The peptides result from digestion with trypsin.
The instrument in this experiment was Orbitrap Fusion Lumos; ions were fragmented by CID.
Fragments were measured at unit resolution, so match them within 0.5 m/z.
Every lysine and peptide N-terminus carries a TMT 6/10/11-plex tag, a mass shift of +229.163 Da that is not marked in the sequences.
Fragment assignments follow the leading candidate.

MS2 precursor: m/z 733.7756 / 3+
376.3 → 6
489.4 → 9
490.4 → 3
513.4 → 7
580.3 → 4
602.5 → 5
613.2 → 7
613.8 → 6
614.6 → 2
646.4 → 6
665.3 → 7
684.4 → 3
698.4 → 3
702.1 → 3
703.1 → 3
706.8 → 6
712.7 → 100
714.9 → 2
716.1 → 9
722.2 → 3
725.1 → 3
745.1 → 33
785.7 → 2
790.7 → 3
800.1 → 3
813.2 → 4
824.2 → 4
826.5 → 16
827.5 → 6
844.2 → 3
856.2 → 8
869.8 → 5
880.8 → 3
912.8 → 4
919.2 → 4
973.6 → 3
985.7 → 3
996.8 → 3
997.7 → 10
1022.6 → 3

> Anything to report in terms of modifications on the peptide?
Yes. What should be reported: oxidation on M5.

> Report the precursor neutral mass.
Evaluating 3 × (m/z − 1.00728) gives 2198.305 Da.

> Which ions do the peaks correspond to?
376.3 y1 | 489.4 y2 | 602.5 y3 | 826.5 y5 | 973.6 y6 | 844.2 y12²⁺ | 513.4 b3 | 985.7 b7 | 613.8 b9²⁺ | 856.2 b13²⁺ | 490.4 y2+i | 827.5 y5+i

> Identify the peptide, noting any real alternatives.
ALVPM(+15.99)VEQLFSHLLK
ID confidence: 99%
Also possible: -

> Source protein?
Huntingtin (HTT, P42858), residues 1133 to 1147.

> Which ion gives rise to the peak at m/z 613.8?
m/z: 613.8 | Ion: b9²⁺ | Description: the first 9 residues (ALVPMVEQL), charge 2+

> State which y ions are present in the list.
y1, y2, y3, y5, y6 and y12.